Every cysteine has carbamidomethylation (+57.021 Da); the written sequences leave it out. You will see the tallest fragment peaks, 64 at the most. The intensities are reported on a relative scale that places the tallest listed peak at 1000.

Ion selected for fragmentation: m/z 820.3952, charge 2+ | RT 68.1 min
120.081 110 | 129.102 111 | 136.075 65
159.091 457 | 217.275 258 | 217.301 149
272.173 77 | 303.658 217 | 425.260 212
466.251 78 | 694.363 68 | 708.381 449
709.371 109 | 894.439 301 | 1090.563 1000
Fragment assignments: 425.260 y3+, 708.381 y6+, 894.439 y8+, 1090.563 y10+, 120.081 F immonium, 159.091 W immonium
Candidates: {"FDWTPVGEPADIHR": "strong"}
Modifications: none | Explained intensity: 69% | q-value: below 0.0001 | Organism: Streptococcus mutans | Order not shown by the fragments: F1-T4, P5-V6, G7-E8, P9-D11, I12-R14

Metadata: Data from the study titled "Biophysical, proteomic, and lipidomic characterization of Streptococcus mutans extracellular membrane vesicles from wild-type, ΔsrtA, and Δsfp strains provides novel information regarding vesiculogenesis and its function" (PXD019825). Organism of origin: Streptococcus mutans serotype C. Recorded for this sample: material: cytoplasmic membrane; medium: Terleckyj defined medium; genotype: wild type. The proteins had been digested by trypsin. Recorded on Q Exactive HF.